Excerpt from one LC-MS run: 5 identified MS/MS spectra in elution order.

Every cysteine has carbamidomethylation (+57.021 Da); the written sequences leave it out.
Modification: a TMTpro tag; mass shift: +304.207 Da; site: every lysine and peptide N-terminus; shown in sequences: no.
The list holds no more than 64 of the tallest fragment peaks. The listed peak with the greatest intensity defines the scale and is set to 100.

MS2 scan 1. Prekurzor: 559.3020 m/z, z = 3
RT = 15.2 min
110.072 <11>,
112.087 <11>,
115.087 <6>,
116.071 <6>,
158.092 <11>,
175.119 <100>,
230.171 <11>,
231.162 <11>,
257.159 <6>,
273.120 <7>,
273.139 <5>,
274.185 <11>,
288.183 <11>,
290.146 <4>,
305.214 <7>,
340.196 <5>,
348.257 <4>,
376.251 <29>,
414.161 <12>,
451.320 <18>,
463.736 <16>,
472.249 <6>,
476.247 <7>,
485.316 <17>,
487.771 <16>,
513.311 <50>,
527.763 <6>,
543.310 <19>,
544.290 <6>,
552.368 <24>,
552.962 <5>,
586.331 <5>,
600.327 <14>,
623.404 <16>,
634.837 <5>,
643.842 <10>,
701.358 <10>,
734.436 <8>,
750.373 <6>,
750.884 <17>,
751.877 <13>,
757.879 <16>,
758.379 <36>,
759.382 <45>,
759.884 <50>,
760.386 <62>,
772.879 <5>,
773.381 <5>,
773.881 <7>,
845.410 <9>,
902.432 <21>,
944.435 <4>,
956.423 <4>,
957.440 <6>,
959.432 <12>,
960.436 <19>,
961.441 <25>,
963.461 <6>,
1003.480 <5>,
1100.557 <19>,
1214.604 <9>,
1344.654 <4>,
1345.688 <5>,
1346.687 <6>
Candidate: RNPTGSGPQSVDR via the M+1 peak
Confidence: almost certain
Intensity explained: 38%
Cleavages seen: 11 of 12
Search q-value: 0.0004
Observed mass: 1674.884 Da (M+1 peak)
Ion assignments:
110.072 <11> <?>,
112.087 <11> <immonium R-NH3>,
115.087 <6> <?>,
116.071 <6> <?>,
158.092 <11> <y(1)-NH3>,
175.119 <100> <y(1)>,
230.171 <11> <?>,
231.162 <11> <b(1)++>,
257.159 <6> <?>,
273.120 <7> <y(2)-NH3>,
273.139 <5> <?>,
274.185 <11> <?>,
288.183 <11> <b(2)++>,
290.146 <4> <y(2)>,
305.214 <7> <tag ion>,
340.196 <5> <?>,
348.257 <4> <?>,
376.251 <29> <?>,
414.161 <12> <?>,
451.320 <18> <?>,
463.736 <16> <?>,
472.249 <6> <?>,
476.247 <7> <y(4)>,
485.316 <17> <?>,
487.771 <16> <b(7)++>,
513.311 <50> <?>,
527.763 <6> <?>,
543.310 <19> <?>,
544.290 <6> <?>,
552.368 <24> <?>,
552.962 <5> <prec-H2O+++>,
586.331 <5> <?>,
600.327 <14> <b(9)++>,
623.404 <16> <?>,
634.837 <5> <b(10)-H2O++>,
643.842 <10> <b(10)++>,
701.358 <10> <y(6)>,
734.436 <8> <?>,
750.373 <6> <?>,
750.884 <17> <b(12)++>,
751.877 <13> <?>,
757.879 <16> <?>,
758.379 <36> <y(7)>,
759.382 <45> <y(7) 13C>,
759.884 <50> <?>,
760.386 <62> <?>,
772.879 <5> <?>,
773.381 <5> <?>,
773.881 <7> <?>,
845.410 <9> <y(8)>,
902.432 <21> <y(9)>,
944.435 <4> <?>,
956.423 <4> <?>,
957.440 <6> <?>,
959.432 <12> <?>,
960.436 <19> <?>,
961.441 <25> <?>,
963.461 <6> <?>,
1003.480 <5> <y(10)>,
1100.557 <19> <?>,
1214.604 <9> <?>,
1344.654 <4> <?>,
1345.688 <5> <?>,
1346.687 <6> <?>

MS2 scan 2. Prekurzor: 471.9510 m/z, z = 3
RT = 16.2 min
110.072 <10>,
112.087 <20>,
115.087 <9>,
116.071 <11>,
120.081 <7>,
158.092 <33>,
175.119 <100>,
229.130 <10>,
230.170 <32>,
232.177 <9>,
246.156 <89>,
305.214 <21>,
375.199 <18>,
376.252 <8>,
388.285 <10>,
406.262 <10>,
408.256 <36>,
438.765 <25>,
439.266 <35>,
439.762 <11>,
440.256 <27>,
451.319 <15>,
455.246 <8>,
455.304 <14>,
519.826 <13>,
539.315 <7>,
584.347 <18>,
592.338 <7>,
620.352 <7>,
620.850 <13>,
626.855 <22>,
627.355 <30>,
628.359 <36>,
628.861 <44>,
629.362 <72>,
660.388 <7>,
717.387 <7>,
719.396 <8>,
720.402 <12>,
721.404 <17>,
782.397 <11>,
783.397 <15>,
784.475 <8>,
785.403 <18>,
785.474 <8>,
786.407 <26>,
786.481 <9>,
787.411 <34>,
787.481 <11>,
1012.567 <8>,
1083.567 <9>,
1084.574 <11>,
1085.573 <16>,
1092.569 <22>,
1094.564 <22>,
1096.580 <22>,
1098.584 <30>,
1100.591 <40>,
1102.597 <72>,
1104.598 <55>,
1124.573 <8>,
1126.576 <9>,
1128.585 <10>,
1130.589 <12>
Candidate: TAKEEAR via the M+1 peak
Confidence: almost certain
Intensity explained: 25%
Cleavages seen: 5 of 6
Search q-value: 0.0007
Observed mass: 1412.831 Da (M+1 peak)
Ion assignments:
110.072 <10> <?>,
112.087 <20> <immonium R-NH3>,
115.087 <9> <?>,
116.071 <11> <?>,
120.081 <7> <?>,
158.092 <33> <y(1)-NH3>,
175.119 <100> <y(1)>,
229.130 <10> <y(2)-NH3>,
230.170 <32> <?>,
232.177 <9> <?>,
246.156 <89> <y(2)>,
305.214 <21> <tag ion>,
375.199 <18> <y(3)>,
376.252 <8> <?>,
388.285 <10> <?>,
406.262 <10> <b(1)>,
408.256 <36> <?>,
438.765 <25> <?>,
439.266 <35> <?>,
439.762 <11> <?>,
440.256 <27> <?>,
451.319 <15> <?>,
455.246 <8> <?>,
455.304 <14> <b(3)++>,
519.826 <13> <b(4)++>,
539.315 <7> <?>,
584.347 <18> <b(5)++>,
592.338 <7> <?>,
620.352 <7> <?>,
620.850 <13> <?>,
626.855 <22> <?>,
627.355 <30> <?>,
628.359 <36> <?>,
628.861 <44> <?>,
629.362 <72> <?>,
660.388 <7> <?>,
717.387 <7> <?>,
719.396 <8> <?>,
720.402 <12> <?>,
721.404 <17> <?>,
782.397 <11> <?>,
783.397 <15> <?>,
784.475 <8> <?>,
785.403 <18> <?>,
785.474 <8> <?>,
786.407 <26> <?>,
786.481 <9> <?>,
787.411 <34> <?>,
787.481 <11> <?>,
1012.567 <8> <?>,
1083.567 <9> <?>,
1084.574 <11> <?>,
1085.573 <16> <?>,
1092.569 <22> <?>,
1094.564 <22> <?>,
1096.580 <22> <?>,
1098.584 <30> <?>,
1100.591 <40> <?>,
1102.597 <72> <?>,
1104.598 <55> <?>,
1124.573 <8> <?>,
1126.576 <9> <?>,
1128.585 <10> <?>,
1130.589 <12> <?>

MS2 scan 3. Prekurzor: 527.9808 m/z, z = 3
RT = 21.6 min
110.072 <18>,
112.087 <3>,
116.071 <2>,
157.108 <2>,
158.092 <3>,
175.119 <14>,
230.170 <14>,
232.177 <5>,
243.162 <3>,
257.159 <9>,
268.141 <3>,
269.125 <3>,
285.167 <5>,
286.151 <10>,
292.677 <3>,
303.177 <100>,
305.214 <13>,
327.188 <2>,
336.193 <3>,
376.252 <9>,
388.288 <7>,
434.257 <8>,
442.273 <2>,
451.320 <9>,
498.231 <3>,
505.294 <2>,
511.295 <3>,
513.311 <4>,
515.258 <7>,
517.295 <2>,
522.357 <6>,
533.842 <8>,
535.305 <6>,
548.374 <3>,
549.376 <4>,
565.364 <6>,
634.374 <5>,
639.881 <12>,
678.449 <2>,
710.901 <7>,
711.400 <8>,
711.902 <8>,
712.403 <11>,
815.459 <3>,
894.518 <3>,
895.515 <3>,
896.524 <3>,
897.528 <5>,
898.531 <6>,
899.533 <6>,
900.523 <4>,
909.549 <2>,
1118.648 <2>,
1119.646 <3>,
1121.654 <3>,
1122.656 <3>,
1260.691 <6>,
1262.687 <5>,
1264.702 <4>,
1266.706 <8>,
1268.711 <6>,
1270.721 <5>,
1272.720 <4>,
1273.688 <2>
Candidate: ETVKPDQR via the M+1 peak
Confidence: almost certain
Intensity explained: 45%
Cleavages seen: 6 of 7
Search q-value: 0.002
Observed mass: 1580.921 Da (M+1 peak)
Ion assignments:
110.072 <18> <?>,
112.087 <3> <immonium R-NH3>,
116.071 <2> <?>,
157.108 <2> <y(1)-H2O>,
158.092 <3> <y(1)-NH3>,
175.119 <14> <y(1)>,
230.170 <14> <?>,
232.177 <5> <?>,
243.162 <3> <?>,
257.159 <9> <?>,
268.141 <3> <?>,
269.125 <3> <?>,
285.167 <5> <y(2)-H2O>,
286.151 <10> <y(2)-NH3>,
292.677 <3> <?>,
303.177 <100> <y(2)>,
305.214 <13> <tag ion>,
327.188 <2> <?>,
336.193 <3> <?>,
376.252 <9> <?>,
388.288 <7> <?>,
434.257 <8> <b(1)>,
442.273 <2> <?>,
451.320 <9> <?>,
498.231 <3> <y(4)-NH3>,
505.294 <2> <?>,
511.295 <3> <?>,
513.311 <4> <?>,
515.258 <7> <y(4)>,
517.295 <2> <b(2)-H2O>,
522.357 <6> <?>,
533.842 <8> <b(4)++>,
535.305 <6> <b(2)>,
548.374 <3> <?>,
549.376 <4> <?>,
565.364 <6> <?>,
634.374 <5> <b(3)>,
639.881 <12> <b(6)++>,
678.449 <2> <?>,
710.901 <7> <?>,
711.400 <8> <?>,
711.902 <8> <?>,
712.403 <11> <?>,
815.459 <3> <?>,
894.518 <3> <?>,
895.515 <3> <?>,
896.524 <3> <?>,
897.528 <5> <?>,
898.531 <6> <?>,
899.533 <6> <?>,
900.523 <4> <?>,
909.549 <2> <?>,
1118.648 <2> <?>,
1119.646 <3> <?>,
1121.654 <3> <?>,
1122.656 <3> <?>,
1260.691 <6> <?>,
1262.687 <5> <?>,
1264.702 <4> <?>,
1266.706 <8> <?>,
1268.711 <6> <?>,
1270.721 <5> <?>,
1272.720 <4> <?>,
1273.688 <2> <?>

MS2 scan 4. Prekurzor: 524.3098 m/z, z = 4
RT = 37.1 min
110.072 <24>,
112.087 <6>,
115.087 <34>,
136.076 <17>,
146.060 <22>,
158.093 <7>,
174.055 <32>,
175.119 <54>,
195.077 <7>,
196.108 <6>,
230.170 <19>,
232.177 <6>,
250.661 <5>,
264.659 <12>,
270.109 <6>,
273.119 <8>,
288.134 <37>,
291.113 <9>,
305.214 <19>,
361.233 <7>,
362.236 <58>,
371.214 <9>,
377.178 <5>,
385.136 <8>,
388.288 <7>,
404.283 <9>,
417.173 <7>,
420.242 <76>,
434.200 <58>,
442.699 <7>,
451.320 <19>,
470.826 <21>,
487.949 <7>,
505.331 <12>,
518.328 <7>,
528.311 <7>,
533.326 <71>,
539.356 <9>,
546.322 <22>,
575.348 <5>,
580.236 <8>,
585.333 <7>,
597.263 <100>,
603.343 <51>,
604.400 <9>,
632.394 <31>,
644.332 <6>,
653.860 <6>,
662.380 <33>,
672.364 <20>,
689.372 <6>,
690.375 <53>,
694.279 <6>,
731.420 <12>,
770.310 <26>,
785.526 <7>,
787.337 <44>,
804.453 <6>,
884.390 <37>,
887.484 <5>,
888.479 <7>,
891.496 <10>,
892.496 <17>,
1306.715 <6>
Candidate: DLVPGDDHGKK via the M+1 peak
Confidence: almost certain
Intensity explained: 25%
Cleavages seen: 6 of 10
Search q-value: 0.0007
Observed mass: 2093.210 Da (M+1 peak)
Ion assignments:
110.072 <24> <immonium H>,
112.087 <6> <?>,
115.087 <34> <?>,
136.076 <17> <?>,
146.060 <22> <?>,
158.093 <7> <?>,
174.055 <32> <?>,
175.119 <54> <?>,
195.077 <7> <?>,
196.108 <6> <?>,
230.170 <19> <?>,
232.177 <6> <?>,
250.661 <5> <?>,
264.659 <12> <?>,
270.109 <6> <PGD internal>,
273.119 <8> <?>,
288.134 <37> <?>,
291.113 <9> <?>,
305.214 <19> <tag ion>,
361.233 <7> <?>,
362.236 <58> <?>,
371.214 <9> <?>,
377.178 <5> <?>,
385.136 <8> <PGDD internal>,
388.288 <7> <?>,
404.283 <9> <?>,
417.173 <7> <?>,
420.242 <76> <b(1)>,
434.200 <58> <?>,
442.699 <7> <?>,
451.320 <19> <y(1)>,
470.826 <21> <y(3)++>,
487.949 <7> <y(8)+++>,
505.331 <12> <a(2)>,
518.328 <7> <?>,
528.311 <7> <?>,
533.326 <71> <b(2)>,
539.356 <9> <y(4)++>,
546.322 <22> <?>,
575.348 <5> <?>,
580.236 <8> <?>,
585.333 <7> <?>,
597.263 <100> <?>,
603.343 <51> <?>,
604.400 <9> <a(3)>,
632.394 <31> <b(3)>,
644.332 <6> <?>,
653.860 <6> <?>,
662.380 <33> <?>,
672.364 <20> <?>,
689.372 <6> <?>,
690.375 <53> <?>,
694.279 <6> <?>,
731.420 <12> <y(8)++>,
770.310 <26> <?>,
785.526 <7> <?>,
787.337 <44> <?>,
804.453 <6> <?>,
884.390 <37> <?>,
887.484 <5> <?>,
888.479 <7> <?>,
891.496 <10> <?>,
892.496 <17> <?>,
1306.715 <6> <?>

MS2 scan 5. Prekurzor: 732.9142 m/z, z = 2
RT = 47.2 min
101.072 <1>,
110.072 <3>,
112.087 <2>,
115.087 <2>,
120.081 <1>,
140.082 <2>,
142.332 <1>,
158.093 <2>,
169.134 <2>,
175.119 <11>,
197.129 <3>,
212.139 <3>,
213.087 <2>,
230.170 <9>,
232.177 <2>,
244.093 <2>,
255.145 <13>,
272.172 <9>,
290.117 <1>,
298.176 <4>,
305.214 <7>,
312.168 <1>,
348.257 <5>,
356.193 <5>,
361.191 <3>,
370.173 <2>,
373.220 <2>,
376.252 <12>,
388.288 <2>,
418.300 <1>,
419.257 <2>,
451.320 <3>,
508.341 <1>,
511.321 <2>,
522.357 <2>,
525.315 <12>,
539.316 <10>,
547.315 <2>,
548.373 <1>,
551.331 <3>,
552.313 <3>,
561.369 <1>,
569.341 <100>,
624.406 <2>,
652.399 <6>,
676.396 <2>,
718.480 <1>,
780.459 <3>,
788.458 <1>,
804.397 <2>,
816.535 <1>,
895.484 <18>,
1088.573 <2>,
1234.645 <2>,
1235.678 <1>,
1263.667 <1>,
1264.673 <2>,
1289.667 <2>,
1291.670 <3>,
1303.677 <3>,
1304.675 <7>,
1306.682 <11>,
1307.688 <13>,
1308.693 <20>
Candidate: AYIQDPVTPR via the M+1 peak
Confidence: almost certain
Intensity explained: 64%
Cleavages seen: 8 of 9
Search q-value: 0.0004
Observed mass: 1463.814 Da (M+1 peak)
Ion assignments:
101.072 <1> <immonium Q>,
110.072 <3> <?>,
112.087 <2> <immonium R-NH3>,
115.087 <2> <?>,
120.081 <1> <?>,
140.082 <2> <?>,
142.332 <1> <?>,
158.093 <2> <y(1)-NH3>,
169.134 <2> <PV-CO internal>,
175.119 <11> <y(1)>,
197.129 <3> <PV internal>,
212.139 <3> <?>,
213.087 <2> <DP internal>,
230.170 <9> <?>,
232.177 <2> <?>,
244.093 <2> <QD internal>,
255.145 <13> <y(2)-NH3>,
272.172 <9> <y(2)>,
290.117 <1> <?>,
298.176 <4> <PVT internal>,
305.214 <7> <tag ion>,
312.168 <1> <?>,
348.257 <5> <a(1)>,
356.193 <5> <y(3)-NH3>,
361.191 <3> <?>,
370.173 <2> <?>,
373.220 <2> <y(3)>,
376.252 <12> <b(1)>,
388.288 <2> <?>,
418.300 <1> <?>,
419.257 <2> <?>,
451.320 <3> <?>,
508.341 <1> <?>,
511.321 <2> <a(2)>,
522.357 <2> <?>,
525.315 <12> <?>,
539.316 <10> <b(2)>,
547.315 <2> <?>,
548.373 <1> <?>,
551.331 <3> <y(5)-H2O>,
552.313 <3> <y(5)-NH3>,
561.369 <1> <?>,
569.341 <100> <y(5)>,
624.406 <2> <a(3)>,
652.399 <6> <b(3)>,
676.396 <2> <?>,
718.480 <1> <?>,
780.459 <3> <b(4)>,
788.458 <1> <?>,
804.397 <2> <?>,
816.535 <1> <?>,
895.484 <18> <b(5)>,
1088.573 <2> <y(9)>,
1234.645 <2> <?>,
1235.678 <1> <?>,
1263.667 <1> <?>,
1264.673 <2> <?>,
1289.667 <2> <?>,
1291.670 <3> <?>,
1303.677 <3> <?>,
1304.675 <7> <?>,
1306.682 <11> <?>,
1307.688 <13> <?>,
1308.693 <20> <?>

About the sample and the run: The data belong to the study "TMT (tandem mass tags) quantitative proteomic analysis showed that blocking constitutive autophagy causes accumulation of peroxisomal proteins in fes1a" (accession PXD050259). Sample: Arabidopsis thaliana. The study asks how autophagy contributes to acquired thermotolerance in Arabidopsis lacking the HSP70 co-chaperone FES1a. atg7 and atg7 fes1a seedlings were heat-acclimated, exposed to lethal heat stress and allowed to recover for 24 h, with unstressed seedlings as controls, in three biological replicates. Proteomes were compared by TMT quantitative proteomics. The proteins underwent trypsin digestion. Instrument: Q Exactive HF, HCD.